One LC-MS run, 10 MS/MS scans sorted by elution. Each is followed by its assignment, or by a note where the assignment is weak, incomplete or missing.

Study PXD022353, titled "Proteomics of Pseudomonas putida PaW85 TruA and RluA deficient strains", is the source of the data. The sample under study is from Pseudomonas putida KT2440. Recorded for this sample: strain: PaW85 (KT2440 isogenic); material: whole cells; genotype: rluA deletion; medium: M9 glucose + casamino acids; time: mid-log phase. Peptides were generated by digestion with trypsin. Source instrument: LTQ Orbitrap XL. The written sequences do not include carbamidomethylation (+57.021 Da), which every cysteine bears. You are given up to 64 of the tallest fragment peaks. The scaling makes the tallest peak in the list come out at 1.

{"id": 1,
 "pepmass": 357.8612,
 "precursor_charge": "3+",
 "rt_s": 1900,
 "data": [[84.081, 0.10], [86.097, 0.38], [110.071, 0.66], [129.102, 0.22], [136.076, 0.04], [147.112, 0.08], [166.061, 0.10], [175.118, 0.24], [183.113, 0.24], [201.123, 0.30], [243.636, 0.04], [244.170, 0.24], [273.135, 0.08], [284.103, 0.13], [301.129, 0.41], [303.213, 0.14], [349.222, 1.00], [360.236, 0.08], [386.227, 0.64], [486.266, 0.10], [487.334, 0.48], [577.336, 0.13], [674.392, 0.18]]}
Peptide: YHPGGSLGRK, firm, 99%
Precursor mass error: -0.3 ppm
Explained intensity: 59%
Bond coverage: 5 of 9
Source protein: Arabinose 5-phosphate isomerase (PP_1806, Q88LX1)
Fragment matches: 147.112: y1+, 303.213: y2+, 360.236: y3+, 674.392: y7+, 386.227: y8++, 301.129: b2+, 129.102: y1-H2O+, 273.135: a2+, 183.113: int(SL-H2O), 201.123: int(SL), 84.081: immonium K-NH3, 86.097: immonium L/I, 110.071: immonium H, 136.076: immonium Y

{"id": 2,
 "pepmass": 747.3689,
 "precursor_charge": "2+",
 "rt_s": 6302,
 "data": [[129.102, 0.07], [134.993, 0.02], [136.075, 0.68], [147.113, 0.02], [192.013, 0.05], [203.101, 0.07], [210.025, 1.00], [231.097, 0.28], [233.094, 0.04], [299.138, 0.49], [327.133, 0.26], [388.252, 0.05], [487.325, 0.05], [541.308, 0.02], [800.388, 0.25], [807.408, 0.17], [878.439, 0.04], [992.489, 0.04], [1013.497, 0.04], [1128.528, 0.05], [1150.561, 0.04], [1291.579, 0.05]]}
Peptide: TELSANAPTMIAM(+15.99)K, tentative, 45%; or TELSANAPTM(+15.99)IAMK, tentative, 45%
Same sequence; the site is what is uncertain.
Source protein: Polyribonucleotide nucleotidyltransferase (pnp, Q88DW0)
Fragment matches for the first candidate: 147.113: y1+, 807.408: y7+, 878.439: y8+, 992.489: y9+, 1150.561: y11+, 231.097: b2+, 129.102: y1-H2O+, 203.101: a2+

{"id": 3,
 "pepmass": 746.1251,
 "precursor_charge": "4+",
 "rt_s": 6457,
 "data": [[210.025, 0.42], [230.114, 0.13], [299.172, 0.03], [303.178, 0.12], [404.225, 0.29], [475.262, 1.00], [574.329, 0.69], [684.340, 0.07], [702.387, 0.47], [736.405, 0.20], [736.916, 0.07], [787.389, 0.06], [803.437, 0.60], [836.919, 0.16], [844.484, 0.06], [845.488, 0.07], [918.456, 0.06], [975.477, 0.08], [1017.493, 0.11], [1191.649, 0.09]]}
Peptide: AKVESEGNTTEGEKIVYNTQTQVATAGR, good, 90%
Precursor mass error: -0.8 ppm
Explained intensity: 81%
Bond coverage: 12 of 27
Source protein: Lipopolysaccharide export system protein LptA (lptA, Q88P98)
Fragment matches: 303.178: y3+, 404.225: y4+, 475.262: y5+, 574.329: y6+, 702.387: y7+, 803.437: y8+, 1017.493: b10+, 787.389: b15++, 836.919: b16++, 918.456: b17++, 975.477: b18++, 684.340: b19+++, 230.114: int(TQ), 299.172: int(QVA)

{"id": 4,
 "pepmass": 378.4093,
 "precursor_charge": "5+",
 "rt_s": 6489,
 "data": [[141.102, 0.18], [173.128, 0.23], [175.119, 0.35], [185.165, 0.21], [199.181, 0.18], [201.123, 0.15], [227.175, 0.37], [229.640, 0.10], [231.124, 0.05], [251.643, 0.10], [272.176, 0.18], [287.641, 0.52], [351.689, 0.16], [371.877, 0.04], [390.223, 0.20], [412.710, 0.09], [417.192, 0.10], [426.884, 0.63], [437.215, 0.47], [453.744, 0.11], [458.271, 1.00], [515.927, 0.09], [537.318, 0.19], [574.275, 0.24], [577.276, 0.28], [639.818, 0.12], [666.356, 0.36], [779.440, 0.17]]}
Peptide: LLVQGVGTRFDKHFDR, good, 85%
Precursor mass error: -0.7 ppm
Explained intensity: 44%
Bond coverage: 6 of 15
Source protein: Protein CobW (cobW, Q88H57)
Fragment matches: 175.119: y1+, 437.215: y3+, 574.275: y4+, 287.641: y4++, 351.689: y5++, 639.818: y10++, 426.884: y10+++, 227.175: b2+, 199.181: a2+

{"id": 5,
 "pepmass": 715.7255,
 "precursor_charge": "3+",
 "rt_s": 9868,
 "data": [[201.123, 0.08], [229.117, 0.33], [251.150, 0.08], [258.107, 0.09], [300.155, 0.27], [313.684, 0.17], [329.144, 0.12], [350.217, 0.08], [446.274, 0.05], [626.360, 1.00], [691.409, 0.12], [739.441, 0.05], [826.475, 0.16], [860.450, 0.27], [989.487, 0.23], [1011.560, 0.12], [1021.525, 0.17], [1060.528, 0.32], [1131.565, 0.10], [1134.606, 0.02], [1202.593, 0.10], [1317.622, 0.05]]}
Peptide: LHVIEVTNDLGQSLPGSPIR, good, 90%
Precursor mass error: -2.0 ppm
Explained intensity: 52%
Bond coverage: 8 of 19
Source protein: Glycosyl transferase, group 2 family protein (PP_1792, Q88LY4)
Fragment matches: 626.360: y6+, 313.684: y6++, 739.441: y7+, 826.475: y8+, 1011.560: y10+, 251.150: b2+, 350.217: b3+, 691.409: b6+, 1021.525: b9+, 1134.606: b10+, 201.123: int(VT)
Likely also present: IDAAAEGDIEWLK [z=2] - 229.117: b2+, 300.155: b3+, 446.274: y3+, 860.450: y7+, 989.487: y8+, 1060.528: y9+, 1131.565: y10+, 1202.593: y11+, 1317.622: y12+

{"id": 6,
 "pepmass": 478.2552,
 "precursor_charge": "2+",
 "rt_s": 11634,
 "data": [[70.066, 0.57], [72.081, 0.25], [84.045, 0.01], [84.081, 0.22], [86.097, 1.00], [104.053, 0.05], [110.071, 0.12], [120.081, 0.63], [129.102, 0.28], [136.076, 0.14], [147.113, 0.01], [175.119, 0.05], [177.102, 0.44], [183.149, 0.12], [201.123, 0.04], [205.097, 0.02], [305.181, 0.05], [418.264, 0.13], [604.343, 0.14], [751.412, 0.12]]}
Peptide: GFFWLASK, firm, 99%
Precursor mass error: -0.5 ppm
Explained intensity: 70%
Bond coverage: 5 of 7
Source protein: 47 kDa protein (PP_5361, Q88C22)
Fragment matches: 147.113: y1+, 305.181: y3+, 418.264: y4+, 604.343: y5+, 751.412: y6+, 205.097: b2+, 129.102: y1-H2O+, 201.123: y4-NH3++, 177.102: a2+, 84.081: immonium K-NH3, 86.097: immonium L/I, 120.081: immonium F

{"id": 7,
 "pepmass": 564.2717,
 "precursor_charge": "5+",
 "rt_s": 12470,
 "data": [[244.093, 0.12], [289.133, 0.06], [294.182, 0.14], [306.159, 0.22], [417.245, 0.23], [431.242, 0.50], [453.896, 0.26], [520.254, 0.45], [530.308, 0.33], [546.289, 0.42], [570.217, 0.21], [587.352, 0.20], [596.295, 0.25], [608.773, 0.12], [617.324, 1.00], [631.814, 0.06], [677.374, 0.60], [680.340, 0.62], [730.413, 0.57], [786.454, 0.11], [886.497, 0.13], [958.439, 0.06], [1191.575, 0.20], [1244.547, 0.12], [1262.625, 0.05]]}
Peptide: WFNDEKGYGFITPAGGGDDLFVHFK, good, 90%
Precursor mass error: -0.5 ppm
Explained intensity: 48%
Bond coverage: 8 of 24
Source protein: Nucleic acid cold-shock chaperone (cspA-II, Q88K29)
Fragment matches: 294.182: y2+, 431.242: y3+, 530.308: y4+, 677.374: y5+, 1191.575: y11+, 596.295: y11++, 1262.625: y12+, 631.814: y12++, 680.340: y13++, 453.896: y13+++, 1244.547: b10+, 306.159: a2+

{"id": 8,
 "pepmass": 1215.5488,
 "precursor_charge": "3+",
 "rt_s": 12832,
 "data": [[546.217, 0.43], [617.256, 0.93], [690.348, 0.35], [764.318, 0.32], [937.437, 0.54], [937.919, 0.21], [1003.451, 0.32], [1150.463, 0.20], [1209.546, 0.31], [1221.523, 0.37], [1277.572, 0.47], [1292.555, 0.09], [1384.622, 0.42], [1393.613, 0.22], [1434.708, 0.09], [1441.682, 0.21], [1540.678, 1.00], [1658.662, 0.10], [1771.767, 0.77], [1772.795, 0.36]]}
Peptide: (-17.03)-QYGVDAFIDVHGDEEIPHVFTAACEGNPGYTPR, good, 90%
Precursor mass error: -1.9 ppm
Explained intensity: 85%
Bond coverage: 12 of 32
Source protein: Peptidase M14 domain-containing protein (PP_2364, Q88KC6)
Fragment matches: 690.348: y6+, 1221.523: y11+, 1292.555: y12+, 1393.613: y13+, 1540.678: y14+, 937.437: y17++, 1277.572: y23++, 1384.622: y25++, 546.217: b5+, 617.256: b6+, 764.318: b7+, 1771.767: b16+, 1003.451: b18++, 1209.546: p-H2O+++

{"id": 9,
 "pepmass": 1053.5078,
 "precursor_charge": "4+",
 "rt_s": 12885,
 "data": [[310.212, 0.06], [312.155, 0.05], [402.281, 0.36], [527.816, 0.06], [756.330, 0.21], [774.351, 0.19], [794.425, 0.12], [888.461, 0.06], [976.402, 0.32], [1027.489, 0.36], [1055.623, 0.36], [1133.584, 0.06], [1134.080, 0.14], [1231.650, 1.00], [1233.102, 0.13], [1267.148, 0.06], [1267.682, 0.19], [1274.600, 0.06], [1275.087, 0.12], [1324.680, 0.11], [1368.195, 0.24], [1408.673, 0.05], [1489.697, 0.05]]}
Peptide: EISLDDTPTDFGGESNAPVLVYDTSGPYTDPDVIIDVRK, tentative, 60%
Fragment matches: 402.281: y3+, 527.816: y9++, 794.425: y14++, 888.461: y16++, 1133.584: y20++, 1231.650: y22++, 774.351: b7+, 312.155: b3-H2O+, 310.212: int(PVL), 1134.080: y20++ isotope

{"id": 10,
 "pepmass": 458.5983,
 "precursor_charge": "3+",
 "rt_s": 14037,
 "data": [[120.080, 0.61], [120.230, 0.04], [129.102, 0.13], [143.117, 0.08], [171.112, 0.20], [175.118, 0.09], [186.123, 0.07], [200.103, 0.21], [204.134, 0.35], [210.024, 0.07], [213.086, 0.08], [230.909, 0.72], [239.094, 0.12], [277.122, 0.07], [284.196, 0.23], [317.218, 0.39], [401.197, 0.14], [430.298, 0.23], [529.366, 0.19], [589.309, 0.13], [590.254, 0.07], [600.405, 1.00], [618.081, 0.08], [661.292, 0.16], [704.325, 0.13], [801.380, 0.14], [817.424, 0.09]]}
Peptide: AQFENAIAVLLGK, firm, 99%
Precursor mass error: +1.2 ppm
Explained intensity: 68%
Bond coverage: 8 of 12
Source protein: RND efflux transporter, outer membrane protein (PP_3582, Q88GY3)
Fragment matches: 204.134: y2+, 317.218: y3+, 430.298: y4+, 529.366: y5+, 600.405: y6+, 200.103: b2+, 590.254: b5+, 661.292: b6+, 129.102: y1-H2O+, 186.123: y2-H2O+, 143.117: int(AV-CO), 171.112: int(AV), 284.196: int(IAV), 120.080: immonium F